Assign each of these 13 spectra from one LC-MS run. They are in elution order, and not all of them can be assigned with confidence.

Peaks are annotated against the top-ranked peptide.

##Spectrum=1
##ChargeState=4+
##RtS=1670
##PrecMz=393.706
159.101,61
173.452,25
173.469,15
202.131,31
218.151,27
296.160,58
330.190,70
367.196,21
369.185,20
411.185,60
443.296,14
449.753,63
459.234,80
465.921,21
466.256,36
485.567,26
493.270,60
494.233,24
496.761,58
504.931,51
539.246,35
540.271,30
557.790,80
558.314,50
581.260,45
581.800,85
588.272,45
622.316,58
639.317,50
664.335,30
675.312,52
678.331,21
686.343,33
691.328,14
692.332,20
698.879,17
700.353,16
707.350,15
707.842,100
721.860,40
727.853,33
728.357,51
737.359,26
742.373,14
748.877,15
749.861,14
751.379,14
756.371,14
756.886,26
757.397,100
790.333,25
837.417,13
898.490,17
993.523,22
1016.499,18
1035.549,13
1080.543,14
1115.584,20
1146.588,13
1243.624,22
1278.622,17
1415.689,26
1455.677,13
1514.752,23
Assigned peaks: 202.131 [z2] | 218.151 [c2] | 330.190 [z3] | 443.296 [c4] | 449.753 [c8++] | 459.234 [z4] | 493.270 [c9++] | 557.790 [c10++] | 588.272 [z5] | 622.316 [c11++] | 675.312 [z6] | 678.331 [z12++] | 686.343 [c12++] | 691.328 [y6] | 721.860 [c13++] | 790.333 [z7] | 898.490 [c8] | 1243.624 [c11]
Hits:
- SLKPDKPDSEEQAK: almost certain
Backbone bonds with an ion: 9 of 13 | From protein: Alpha-catulin (Ctnnal1, O88327) | Order taken from the database: S1-L2, K3-P4, D5-P7

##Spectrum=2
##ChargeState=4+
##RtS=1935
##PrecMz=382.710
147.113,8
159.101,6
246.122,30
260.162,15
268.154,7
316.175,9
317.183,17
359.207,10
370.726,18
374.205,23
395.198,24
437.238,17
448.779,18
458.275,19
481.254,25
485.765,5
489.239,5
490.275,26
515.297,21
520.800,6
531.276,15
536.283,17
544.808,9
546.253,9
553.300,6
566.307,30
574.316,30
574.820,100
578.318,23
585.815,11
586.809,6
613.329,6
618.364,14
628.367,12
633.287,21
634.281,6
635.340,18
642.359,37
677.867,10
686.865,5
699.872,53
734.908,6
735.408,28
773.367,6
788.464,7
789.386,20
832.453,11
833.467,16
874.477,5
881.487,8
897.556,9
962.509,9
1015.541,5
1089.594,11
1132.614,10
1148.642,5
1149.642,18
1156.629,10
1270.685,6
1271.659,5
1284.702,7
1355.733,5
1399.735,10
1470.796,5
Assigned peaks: 147.113 [y1] | 246.122 [z2] | 260.162 [c2] | 359.207 [z3] | 370.726 [z7++] | 374.205 [c3] | 395.198 [c7++] | 448.779 [z8++] | 458.275 [z4] | 515.297 [z5] | 520.800 [z10++] | 536.283 [c10++] | 546.253 [c5] | 578.318 [z11++] | 585.815 [c11++] | 628.367 [y6] | 633.287 [c6] | 635.340 [z12++] | 642.359 [c12++] | 699.872 [c13++] | 789.386 [c7] | 897.556 [z8+H] | 1156.629 [z11+H] | 1270.685 [z12+H]
Hits:
- LENDGSRKPGVIDK: almost certain
Backbone bonds with an ion: 11 of 13 | From protein: Nuclear pore complex protein Nup93 (Nup93, Q8BJ71) | Order taken from the database: L1-E2, K8-P9

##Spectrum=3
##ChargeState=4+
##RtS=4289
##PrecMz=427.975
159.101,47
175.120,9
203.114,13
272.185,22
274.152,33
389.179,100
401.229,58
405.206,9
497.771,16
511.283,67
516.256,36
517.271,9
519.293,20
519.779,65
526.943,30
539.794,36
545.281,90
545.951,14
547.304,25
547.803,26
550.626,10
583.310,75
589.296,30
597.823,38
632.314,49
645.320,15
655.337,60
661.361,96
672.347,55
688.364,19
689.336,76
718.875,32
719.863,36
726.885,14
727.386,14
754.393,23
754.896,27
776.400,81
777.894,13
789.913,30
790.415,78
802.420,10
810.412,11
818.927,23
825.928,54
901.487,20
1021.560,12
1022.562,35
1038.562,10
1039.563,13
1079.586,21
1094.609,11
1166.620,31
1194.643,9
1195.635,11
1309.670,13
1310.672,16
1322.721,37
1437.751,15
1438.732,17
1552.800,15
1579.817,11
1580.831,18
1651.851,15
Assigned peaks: 159.101 [z1] | 175.120 [y1] | 203.114 [c3] | 272.185 [z2] | 274.152 [c4] | 389.179 [c5] | 401.229 [z3] | 405.206 [z7++] | 511.283 [z9++] | 516.256 [z4] | 519.779 [c11++] | 526.943 [z15+++] | 539.794 [z10++] | 545.281 [c6] | 545.951 [z16+++] | 583.310 [z11++] | 589.296 [y5] | 597.823 [c13++] | 632.314 [c7] | 655.337 [c14++] | 661.361 [z12++] | 672.347 [z6] | 688.364 [y6] | 689.336 [c8] | 718.875 [z13++] | 719.863 [c15++] | 754.393 [z14++] | 754.896 [z14++ isotope] | 776.400 [c16++] | 789.913 [z15++] | 802.420 [c9] | 810.412 [z7+H] | 901.487 [c10] | 1021.560 [z9] | 1022.562 [z9+H] | 1079.586 [z10+H] | 1166.620 [z11+H] | 1194.643 [c13] | 1309.670 [c14] | 1310.672 [c14 isotope] | 1322.721 [z12+H] | 1437.751 [z13+H] | 1579.817 [z15+H] | 1580.831 [z15+H isotope] | 1651.851 [y16]
Hits:
- GGAADRSGLVHVGDELR: almost certain
Backbone bonds with an ion: 15 of 16 | From protein: MAGUK p55 subfamily member 3 (Mpp3, O88910) | Order taken from the database: V12-G13

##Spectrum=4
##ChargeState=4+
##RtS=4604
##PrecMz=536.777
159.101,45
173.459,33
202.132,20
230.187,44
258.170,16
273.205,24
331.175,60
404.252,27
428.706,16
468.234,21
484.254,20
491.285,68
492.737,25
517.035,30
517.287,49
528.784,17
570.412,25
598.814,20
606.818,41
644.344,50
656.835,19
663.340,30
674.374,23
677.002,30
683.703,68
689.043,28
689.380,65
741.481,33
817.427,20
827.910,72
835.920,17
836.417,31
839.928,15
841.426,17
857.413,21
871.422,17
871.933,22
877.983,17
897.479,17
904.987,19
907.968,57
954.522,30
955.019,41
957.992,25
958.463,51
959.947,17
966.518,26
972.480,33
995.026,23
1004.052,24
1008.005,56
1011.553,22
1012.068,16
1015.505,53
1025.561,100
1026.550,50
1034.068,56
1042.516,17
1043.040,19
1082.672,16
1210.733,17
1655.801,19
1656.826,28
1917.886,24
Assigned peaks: 202.132 [z2] | 230.187 [c2] | 331.175 [z3] | 404.252 [c4] | 468.234 [z4] | 484.254 [y4] | 491.285 [c5] | 656.835 [z11++] | 677.002 [z18+++] | 827.910 [z14++] | 871.422 [z15++] | 907.968 [c16++] | 958.463 [z17++] | 972.480 [c17++] | 1008.005 [c18++]
Hits:
- VISSSQVDQEIGFNRHEAK: almost certain
Backbone bonds with an ion: 9 of 18 | From protein: E3 ubiquitin-protein ligase Praja-2 (Pja2, Q80U04) | Order taken from the database: Q6-D8, Q9-R15

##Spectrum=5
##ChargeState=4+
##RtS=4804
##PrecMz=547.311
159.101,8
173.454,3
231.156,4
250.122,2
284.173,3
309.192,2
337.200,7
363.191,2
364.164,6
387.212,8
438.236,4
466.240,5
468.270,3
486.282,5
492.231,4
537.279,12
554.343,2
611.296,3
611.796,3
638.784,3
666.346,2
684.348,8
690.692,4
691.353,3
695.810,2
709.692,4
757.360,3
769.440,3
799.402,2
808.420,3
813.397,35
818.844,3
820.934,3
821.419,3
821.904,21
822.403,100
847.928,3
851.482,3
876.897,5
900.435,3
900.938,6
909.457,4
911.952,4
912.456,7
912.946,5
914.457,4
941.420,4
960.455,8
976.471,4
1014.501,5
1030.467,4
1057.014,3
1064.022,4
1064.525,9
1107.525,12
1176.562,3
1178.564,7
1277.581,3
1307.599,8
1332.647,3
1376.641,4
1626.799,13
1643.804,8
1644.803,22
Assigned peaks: 159.101 [z1] | 231.156 [c2] | 486.282 [c5] | 769.440 [c8] | 851.482 [z17++]
Hits:
- RGGPTSVPNAPLAVAVSSRPPR: about even

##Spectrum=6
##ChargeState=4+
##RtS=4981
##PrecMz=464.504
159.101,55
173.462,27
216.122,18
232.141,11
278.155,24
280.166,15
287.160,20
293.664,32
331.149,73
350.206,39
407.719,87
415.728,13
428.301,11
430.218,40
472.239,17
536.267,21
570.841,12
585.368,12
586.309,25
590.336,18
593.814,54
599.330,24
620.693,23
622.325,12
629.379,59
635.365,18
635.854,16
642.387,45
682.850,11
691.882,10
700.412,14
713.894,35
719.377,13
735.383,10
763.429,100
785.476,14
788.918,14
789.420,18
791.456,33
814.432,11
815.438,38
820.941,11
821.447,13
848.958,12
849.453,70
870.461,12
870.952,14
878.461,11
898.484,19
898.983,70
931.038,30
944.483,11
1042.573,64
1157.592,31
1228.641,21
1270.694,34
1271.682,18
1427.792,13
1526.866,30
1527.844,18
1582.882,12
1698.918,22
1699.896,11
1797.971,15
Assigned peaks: 159.101 [z1] | 216.122 [z2] | 232.141 [y2] | 280.166 [c2] | 293.664 [z5++] | 331.149 [z3] | 350.206 [z6++] | 407.719 [z7++] | 430.218 [z4] | 472.239 [z8++] | 536.267 [z9++] | 629.379 [c5] | 682.850 [z12++] | 700.412 [z6+H] | 713.894 [c12++] | 763.429 [c13++] | 785.476 [c7] | 788.918 [z14++] | 789.420 [z14++ isotope] | 814.432 [z7] | 815.438 [z7+H] | 820.941 [c14++] | 821.447 [c14++ isotope] | 849.453 [c15++] | 870.461 [z15++] | 944.483 [z8+H] | 1042.573 [c9] | 1157.592 [c10] | 1270.694 [c11]
Hits:
- VYIVHGVQEDLRVDGR: almost certain
Backbone bonds with an ion: 13 of 15 | From protein: Exosome complex exonuclease RRP42 (Exosc7, Q9D0M0) | Order taken from the database: I3-V4, G6-V7

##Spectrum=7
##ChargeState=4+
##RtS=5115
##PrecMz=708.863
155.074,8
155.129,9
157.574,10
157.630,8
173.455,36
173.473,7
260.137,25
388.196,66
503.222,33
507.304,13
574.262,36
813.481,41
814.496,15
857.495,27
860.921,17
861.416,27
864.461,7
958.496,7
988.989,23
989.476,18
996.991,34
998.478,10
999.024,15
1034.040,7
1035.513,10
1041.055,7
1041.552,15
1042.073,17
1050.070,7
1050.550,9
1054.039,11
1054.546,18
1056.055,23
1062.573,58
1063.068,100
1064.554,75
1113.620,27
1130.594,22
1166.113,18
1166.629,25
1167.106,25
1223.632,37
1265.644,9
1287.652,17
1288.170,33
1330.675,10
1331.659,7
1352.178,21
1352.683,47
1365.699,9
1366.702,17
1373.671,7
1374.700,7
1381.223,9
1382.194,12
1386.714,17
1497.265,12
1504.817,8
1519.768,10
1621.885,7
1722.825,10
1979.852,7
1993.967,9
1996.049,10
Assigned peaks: 260.137 [c2] | 388.196 [z3] | 503.222 [z4] | 574.262 [z5] | 857.495 [c7] | 860.921 [z15++] | 861.416 [z15++ isotope] | 988.989 [z17++] | 1113.620 [c9] | 1130.594 [c19++] | 1166.113 [c20++] | 1223.632 [c21++] | 1287.652 [c22++] | 1352.178 [c23++] | 1352.683 [c23++ isotope]
Hits:
- NQTQVLRQQQDEAYLASLRADQEK: highly likely
Backbone bonds with an ion: 8 of 23 | From protein: FAS-associated factor 2 (Faf2, Q3TDN2) | Order taken from the database: N1-Q2, T3-R7, Q10-R19

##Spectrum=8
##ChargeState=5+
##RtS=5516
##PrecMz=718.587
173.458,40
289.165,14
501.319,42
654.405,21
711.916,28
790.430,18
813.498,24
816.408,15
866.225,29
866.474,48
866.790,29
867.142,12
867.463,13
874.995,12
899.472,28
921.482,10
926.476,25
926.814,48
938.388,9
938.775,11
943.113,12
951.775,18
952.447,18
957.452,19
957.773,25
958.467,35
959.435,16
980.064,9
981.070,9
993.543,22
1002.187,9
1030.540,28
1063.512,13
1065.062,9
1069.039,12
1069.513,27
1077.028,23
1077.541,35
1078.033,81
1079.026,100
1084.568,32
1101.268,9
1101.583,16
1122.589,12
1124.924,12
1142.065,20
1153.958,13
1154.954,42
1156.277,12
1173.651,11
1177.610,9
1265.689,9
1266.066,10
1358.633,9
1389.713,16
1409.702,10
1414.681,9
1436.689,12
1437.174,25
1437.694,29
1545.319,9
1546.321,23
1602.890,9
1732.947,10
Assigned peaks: 289.165 [z3] | 501.319 [z5] | 654.405 [z12++] | 711.916 [z13++] | 790.430 [z22+++] | 813.498 [z8] | 816.408 [c16++] | 866.474 [z24+++] | 874.995 [z16++] | 921.482 [c18++] | 926.476 [c26+++] | 926.814 [c26+++ isotope] | 980.064 [z18++] | 993.543 [c10] | 1030.540 [c29+++] | 1084.568 [c21++] | 1101.268 [c31+++] | 1122.589 [c11] | 1124.924 [c32+++] | 1142.065 [c22++] | 1153.958 [c33+++] | 1545.319 [c29++]
Hits:
- (-17.03)-QLPAAAPDKTEVTGDHIPTPQDLPQRKPSLVASK: highly likely
Backbone bonds with an ion: 12 of 33 | From protein: cAMP-regulated phosphoprotein 19 (Arpp19, P56212) | Order taken from the database: Q1-T10, T13-H16, I17-P18, T19-Q21, L23-R26, K27-S29, L30-V31

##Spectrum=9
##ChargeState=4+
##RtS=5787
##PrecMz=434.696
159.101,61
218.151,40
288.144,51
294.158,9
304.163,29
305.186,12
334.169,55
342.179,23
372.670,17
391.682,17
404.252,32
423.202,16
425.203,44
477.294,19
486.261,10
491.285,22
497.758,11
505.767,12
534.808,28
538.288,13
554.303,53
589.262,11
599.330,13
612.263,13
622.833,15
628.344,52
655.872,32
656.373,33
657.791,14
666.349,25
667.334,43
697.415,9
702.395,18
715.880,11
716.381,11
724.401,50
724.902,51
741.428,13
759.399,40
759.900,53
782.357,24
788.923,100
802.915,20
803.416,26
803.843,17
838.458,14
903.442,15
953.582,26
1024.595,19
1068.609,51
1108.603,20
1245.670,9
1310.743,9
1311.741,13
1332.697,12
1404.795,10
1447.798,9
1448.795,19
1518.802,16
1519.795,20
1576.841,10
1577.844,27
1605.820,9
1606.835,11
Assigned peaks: 294.158 [z2] | 423.202 [z3] | 589.262 [c9++] | 657.791 [c10++] | 803.843 [c12++] | 903.442 [c7]
Hits:
- DLHFLMEC(+57.02)NHEYK: highly likely
Backbone bonds with an ion: 5 of 12 | From protein: Sorting nexin-9 (Snx9, Q91VH2) | Order taken from the database: D1-E7, C8-N9

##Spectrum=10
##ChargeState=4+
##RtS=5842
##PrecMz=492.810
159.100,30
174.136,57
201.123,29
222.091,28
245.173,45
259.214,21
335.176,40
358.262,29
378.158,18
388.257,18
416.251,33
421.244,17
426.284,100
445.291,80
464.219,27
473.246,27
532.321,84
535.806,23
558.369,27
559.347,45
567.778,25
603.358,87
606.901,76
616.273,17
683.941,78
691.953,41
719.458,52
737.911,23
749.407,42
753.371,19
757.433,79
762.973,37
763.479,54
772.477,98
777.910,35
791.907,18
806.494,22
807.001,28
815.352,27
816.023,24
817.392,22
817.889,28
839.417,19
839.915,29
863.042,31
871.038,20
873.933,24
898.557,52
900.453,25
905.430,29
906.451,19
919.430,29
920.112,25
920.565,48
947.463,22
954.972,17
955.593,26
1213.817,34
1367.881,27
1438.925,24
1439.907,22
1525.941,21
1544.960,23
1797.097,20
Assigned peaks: 174.136 [c1] | 245.173 [c2] | 358.262 [c3] | 426.284 [z4] | 445.291 [c4] | 532.321 [c5] | 603.358 [c6] | 606.901 [z11++] | 683.941 [z13++] | 719.458 [z14++] | 757.433 [c8] | 762.973 [z15++] | 763.479 [z15++ isotope] | 772.477 [c15++] | 806.494 [z16++] | 807.001 [z16++ isotope] | 863.042 [z17++] | 898.557 [z18++] | 1367.881 [z13+H] | 1438.925 [z14+H] | 1797.097 [z18+H]
Hits:
- RALSSAGPIPIRPPIVPVK: highly likely
Backbone bonds with an ion: 8 of 18 | From protein: Protein MTSS 2 (Mtss2, Q6P9S0) | Order taken from the database: G7-P8, I9-I15, V16-K19

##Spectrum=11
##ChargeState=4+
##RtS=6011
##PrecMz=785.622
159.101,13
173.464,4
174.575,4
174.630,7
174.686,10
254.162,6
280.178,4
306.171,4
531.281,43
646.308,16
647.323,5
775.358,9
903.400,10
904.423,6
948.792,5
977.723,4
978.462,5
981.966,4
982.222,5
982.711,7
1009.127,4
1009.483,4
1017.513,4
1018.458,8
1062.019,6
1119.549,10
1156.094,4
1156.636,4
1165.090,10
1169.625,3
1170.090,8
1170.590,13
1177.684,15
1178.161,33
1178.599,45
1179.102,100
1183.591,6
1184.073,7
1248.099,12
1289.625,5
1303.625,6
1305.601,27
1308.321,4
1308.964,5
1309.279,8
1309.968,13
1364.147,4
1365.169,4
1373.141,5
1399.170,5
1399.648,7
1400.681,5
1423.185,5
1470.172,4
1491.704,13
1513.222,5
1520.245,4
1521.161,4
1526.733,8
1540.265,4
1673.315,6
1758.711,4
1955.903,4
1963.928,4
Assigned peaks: 159.101 [z1] | 254.162 [c2] | 306.171 [z2] | 531.281 [z4] | 646.308 [z5] | 775.358 [z6] | 903.400 [z7] | 904.423 [z7+H] | 1062.019 [c20++] | 1119.549 [c21++] | 1248.099 [c23++] | 1305.601 [c24++] | 1364.147 [z25++] | 1491.704 [c27++]
Hits:
- VHC(+57.02)SALGHPIVGDLTYGQAEDQEDQPFR: highly likely
Backbone bonds with an ion: 9 of 27 | From protein: RNA pseudouridylate synthase domain-containing protein 1 (Rpusd1, Q8VCZ8) | Order taken from the database: V1-H2, S4-E20, Q25-P26

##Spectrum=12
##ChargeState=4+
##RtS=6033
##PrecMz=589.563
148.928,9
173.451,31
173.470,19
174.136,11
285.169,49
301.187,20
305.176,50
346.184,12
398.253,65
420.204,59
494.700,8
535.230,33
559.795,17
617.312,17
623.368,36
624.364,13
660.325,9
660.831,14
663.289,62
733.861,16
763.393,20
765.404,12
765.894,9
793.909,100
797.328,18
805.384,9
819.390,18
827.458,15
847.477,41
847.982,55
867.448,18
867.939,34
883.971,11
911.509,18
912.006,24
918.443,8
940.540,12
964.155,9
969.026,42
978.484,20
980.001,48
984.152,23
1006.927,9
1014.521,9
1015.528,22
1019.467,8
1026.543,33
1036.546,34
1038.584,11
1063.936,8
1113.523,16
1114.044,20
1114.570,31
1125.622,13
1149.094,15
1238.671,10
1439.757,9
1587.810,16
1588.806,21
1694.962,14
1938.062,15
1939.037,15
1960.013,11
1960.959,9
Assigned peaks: 174.136 [c1] | 285.169 [z3] | 301.187 [y3] | 305.176 [c2] | 398.253 [z4] | 420.204 [c3] | 535.230 [c4] | 559.795 [c9++] | 623.368 [z6] | 660.325 [c11++] | 663.289 [c5] | 765.404 [c13++] | 793.909 [c14++] | 819.390 [c6] | 827.458 [z8] | 847.477 [z16++] | 847.982 [z16++ isotope] | 867.448 [c15++] | 911.509 [z17++] | 912.006 [z17++ isotope] | 969.026 [z18++] | 980.001 [c17++] | 1026.543 [z19++] | 1036.546 [c18++] | 1238.671 [z12] | 1694.962 [z16+H] | 1938.062 [z18+H]
Hits:
- RMDDQRVTVNSLPGFQPIGPK: almost certain
Backbone bonds with an ion: 13 of 20 | From protein: Purkinje cell protein 2 (Pcp2, P12660) | Order taken from the database: V7-V9, N10-S11, L12-P13, Q16-P17, G19-K21

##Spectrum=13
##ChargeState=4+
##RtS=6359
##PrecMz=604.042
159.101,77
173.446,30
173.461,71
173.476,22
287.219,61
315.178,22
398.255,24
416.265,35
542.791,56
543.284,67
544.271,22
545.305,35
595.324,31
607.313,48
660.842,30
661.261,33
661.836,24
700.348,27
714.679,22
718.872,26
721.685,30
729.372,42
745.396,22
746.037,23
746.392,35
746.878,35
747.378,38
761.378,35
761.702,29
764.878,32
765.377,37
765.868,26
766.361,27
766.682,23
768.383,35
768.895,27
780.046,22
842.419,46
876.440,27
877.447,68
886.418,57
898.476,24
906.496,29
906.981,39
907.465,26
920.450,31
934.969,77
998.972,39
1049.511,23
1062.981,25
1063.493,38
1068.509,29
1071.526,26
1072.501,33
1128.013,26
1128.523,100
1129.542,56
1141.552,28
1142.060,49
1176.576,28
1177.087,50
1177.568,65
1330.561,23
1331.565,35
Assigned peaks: 159.101 [z1] | 542.791 [z9++] | 607.313 [z10++] | 661.261 [c5] | 700.348 [z11++] | 761.378 [z18+++] | 764.878 [z12++] | 765.377 [z12++ isotope] | 877.447 [z14++] | 886.418 [c7] | 1128.523 [c18++] | 1141.552 [z18++] | 1142.060 [z18++ isotope] | 1330.561 [c10] | 1331.565 [c10 isotope]
Hits:
- DFFSM(+15.99)KPEWENLNQSNVRR: highly likely
Backbone bonds with an ion: 7 of 18 | From protein: Solute carrier family 12 member 5 (Slc12a5, Q91V14) | Order taken from the database: F2-M5, K6-P7, N11-R18

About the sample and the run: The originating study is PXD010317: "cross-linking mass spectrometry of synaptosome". The sample under study is from Mus musculus. Digestion of the proteins employed trypsin. Mass spectrometer LTQ Orbitrap Elite, fragmentation ETD.